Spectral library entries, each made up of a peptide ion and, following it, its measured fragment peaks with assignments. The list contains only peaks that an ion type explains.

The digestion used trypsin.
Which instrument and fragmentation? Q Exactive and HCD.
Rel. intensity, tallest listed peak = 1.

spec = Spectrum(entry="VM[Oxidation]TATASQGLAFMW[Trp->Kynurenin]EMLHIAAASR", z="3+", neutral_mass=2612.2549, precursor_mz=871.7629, mz_array=np.array([183.113, 216.098, 231.079, 242.149, 247.111, 249.090, 256.129, 262.150, 273.118, 274.139, 284.160, 299.171, 320.125, 330.148, 333.188, 348.158, 363.205, 401.185, 404.224, 419.196, 475.262, 502.232, 588.346, 725.404, 819.400, 819.901, 838.488, 904.454, 904.954, 969.532, 1011.998, 1012.498, 1098.568, 1271.621, 1288.645, 1419.686, 1420.689, 1566.754, 1567.756, 1637.791, 1638.794, 1807.898, 1808.902]), intensity_array=np.array([0.139, 0.158, 0.111, 0.163, 0.844, 0.222, 0.159, 0.161, 0.172, 0.101, 0.158, 0.128, 0.116, 0.377, 0.243, 0.442, 0.122, 0.208, 0.366, 0.135, 1.000, 0.107, 0.555, 0.839, 0.119, 0.213, 0.399, 0.148, 0.256, 0.421, 0.123, 0.239, 0.469, 0.114, 0.669, 0.515, 0.574, 0.464, 0.667, 0.450, 0.586, 0.154, 0.272]), assignment=["b2-CH4SO", "internal SQ", "internal M[Oxidation]T-H2O", "internal GLA", "b2", "internal M[Oxidation]T", "internal TAT-H2O", "y2", "internal SQG", "internal TAT", "b3-CH4SO", "internal QGL", "internal W[Trp->Kynurenin]E", "b3-H2O", "y3", "b3", "y7²⁺", "b4-H2O", "y4", "b4", "y5", "b5-H2O", "y6", "y7", "y14²⁺", "y14²⁺ 13C", "y8", "y16²⁺", "y16²⁺ 13C", "y9", "y18²⁺", "y18²⁺ 13C", "y10", "y11-NH3", "y11", "y12", "y12 13C", "y13", "y13 13C", "y14", "y14 13C", "y16", "y16 13C"])
Posterior probability: 0.90

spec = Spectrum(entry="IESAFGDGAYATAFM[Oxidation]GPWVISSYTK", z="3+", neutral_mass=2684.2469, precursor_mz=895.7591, mz_array=np.array([201.123, 215.139, 226.118, 243.134, 244.092, 244.129, 248.160, 284.139, 292.129, 295.111, 312.155, 320.124, 330.166, 341.161, 383.191, 401.203, 411.223, 498.254, 540.788, 585.287, 698.370, 797.441, 848.378, 983.520, 1080.573, 1137.594, 1165.522, 1284.631, 1367.701, 1368.704, 1431.699, 1438.732]), intensity_array=np.array([0.131, 0.631, 0.147, 0.631, 0.106, 0.117, 0.255, 0.214, 0.114, 0.120, 0.273, 0.149, 0.195, 0.171, 0.114, 0.107, 0.142, 0.213, 0.186, 0.819, 0.671, 0.372, 0.214, 0.166, 0.442, 1.000, 0.114, 0.245, 0.159, 0.178, 0.230, 0.107]), assignment=["internal IS", "a2", "internal ATA-H2O", "b2", "internal DGA", "internal ATA", "y2", "y5-H2O²⁺", "internal GAY", "internal FM[Oxidation]", "b3-H2O", "internal FGD", "b3", "internal GPW", "b4-H2O", "b4", "y3", "y4", "y9²⁺", "y5", "y6", "y7", "b9", "y8", "y9", "y10", "b12-H2O", "y11", "y12-CH4SO", "y12-CH4SO 13C", "y12", "y13-CH4SO"])
Posterior probability: 0.99

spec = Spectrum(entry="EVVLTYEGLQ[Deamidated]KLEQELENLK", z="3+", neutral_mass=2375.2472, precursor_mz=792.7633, mz_array=np.array([185.165, 197.129, 201.123, 211.108, 213.160, 215.139, 229.118, 237.123, 243.134, 260.197, 265.118, 293.113, 296.197, 300.155, 310.176, 314.207, 328.187, 350.134, 357.177, 357.213, 374.240, 394.161, 423.259, 451.183, 485.272, 503.282, 524.308, 616.367, 622.349, 687.368, 745.409, 771.922, 827.439, 827.938, 836.444, 856.449, 873.468, 909.467, 917.976, 918.477, 959.993, 968.500, 984.498, 1002.511, 1016.537, 1025.041, 1074.578, 1075.077, 1115.596, 1243.690, 1372.733, 1542.842]), intensity_array=np.array([0.143, 0.048, 1.000, 0.176, 0.123, 0.124, 0.763, 0.214, 0.078, 0.141, 0.168, 0.102, 0.096, 0.050, 0.254, 0.089, 0.336, 0.082, 0.041, 0.082, 0.193, 0.044, 0.050, 0.059, 0.045, 0.137, 0.088, 0.134, 0.061, 0.042, 0.101, 0.203, 0.055, 0.071, 0.176, 0.042, 0.110, 0.041, 0.246, 0.311, 0.053, 0.389, 0.040, 0.220, 0.055, 0.226, 0.127, 0.203, 0.188, 0.130, 0.125, 0.080]), assignment=["internal VL-CO", "internal LT-H2O", "a2", "b2-H2O", "internal VL", "internal LT", "b2", "internal TY-CO", "internal LQ[Deamidated]", "y2", "internal TY", "internal YE", "internal VLT-H2O", "internal EGL", "b3-H2O", "internal VLT", "b3", "internal YEG", "internal LEN", "y3-NH3", "y3", "internal TYE", "b4-H2O", "internal TYEG", "y4-H2O", "y4", "b5-H2O", "y5", "y10²⁺", "b6-H2O", "y6", "y13²⁺", "y14-H2O²⁺", "y14-NH3²⁺", "y14²⁺", "y7-NH3", "y7", "y15-NH3²⁺", "y15²⁺", "y15²⁺ 13C", "y16-NH3²⁺", "y16²⁺", "y8-H2O", "y8", "y17-NH3²⁺", "y17²⁺", "y18²⁺", "y18²⁺ 13C", "y9", "y10", "y11", "y13"])
Posterior probability: 0.90

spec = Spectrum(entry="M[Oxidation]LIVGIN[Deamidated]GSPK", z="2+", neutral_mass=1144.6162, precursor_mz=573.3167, mz_array=np.array([84.081, 86.097, 129.102, 130.086, 147.113, 185.165, 197.128, 213.159, 226.155, 233.132, 244.165, 261.127, 270.181, 310.212, 331.197, 346.216, 356.200, 370.208, 374.210, 388.219, 409.280, 485.235, 503.246, 541.315, 616.329, 655.342, 673.351, 754.409, 772.419, 867.493, 885.503, 998.584]), intensity_array=np.array([0.077, 0.406, 0.087, 0.026, 0.060, 0.043, 0.105, 0.028, 0.093, 1.000, 0.377, 0.614, 0.028, 0.221, 0.096, 0.055, 0.043, 0.115, 0.665, 0.254, 0.022, 0.055, 0.376, 0.047, 0.070, 0.042, 0.413, 0.067, 0.519, 0.034, 0.261, 0.034]), assignment=["immonium K-NH3", "immonium L/I", "y1-H2O", "y1-NH3", "y1", "internal IV-CO", "b2-CH4SO", "internal IV", "y2-H2O", "a2", "y2", "b2", "internal IVG", "b3-CH4SO", "y3", "a3", "b3-H2O", "y4-H2O", "b3", "y4", "b4-CH4SO", "y5-H2O", "y5", "p-CH4SO²⁺", "y6", "y7-H2O", "y7", "y8-H2O", "y8", "y9-H2O", "y9", "y10"])
Posterior probability: 0.99

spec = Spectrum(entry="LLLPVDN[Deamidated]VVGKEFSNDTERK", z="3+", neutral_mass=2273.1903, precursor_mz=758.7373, mz_array=np.array([169.133, 183.149, 186.123, 197.128, 199.180, 211.144, 227.175, 303.214, 312.155, 330.129, 340.259, 427.182, 429.197, 526.250, 533.304, 625.318, 645.653, 648.331, 655.820, 683.346, 683.682, 705.353, 754.888, 755.389, 762.371, 812.400, 849.404, 860.912, 869.914, 919.449, 919.951, 958.972, 959.474, 967.975, 996.474, 1024.519, 1125.516, 1253.613, 1310.633, 1409.703]), intensity_array=np.array([0.285, 0.066, 0.086, 0.153, 0.900, 0.068, 1.000, 0.069, 0.213, 0.128, 0.056, 0.344, 0.068, 0.211, 0.160, 0.089, 0.202, 0.060, 0.091, 0.039, 0.068, 0.096, 0.056, 0.059, 0.058, 0.090, 0.112, 0.042, 0.254, 0.115, 0.141, 0.058, 0.103, 0.656, 0.138, 0.147, 0.179, 0.059, 0.311, 0.156]), assignment=["internal PV-CO", "internal LP-CO", "internal GK", "internal PV", "a2", "internal LP", "b2", "y2", "internal PVD", "internal VDN[Deamidated]", "b3", "internal PVDN[Deamidated]", "internal VDN[Deamidated]V", "internal PVDN[Deamidated]V", "y4", "internal PVDN[Deamidated]VV", "y17³⁺", "y5", "y11²⁺", "y18³⁺", "y18³⁺ 13C", "y12²⁺", "y13²⁺", "y13²⁺ 13C", "y6", "y14²⁺", "y7", "y15-H2O²⁺", "y15²⁺", "y16²⁺", "y16²⁺ 13C", "y17-H2O²⁺", "y17-H2O²⁺ 13C", "y17²⁺", "y8", "y18²⁺", "y9", "y10", "y11", "y12"])
Posterior probability: 0.98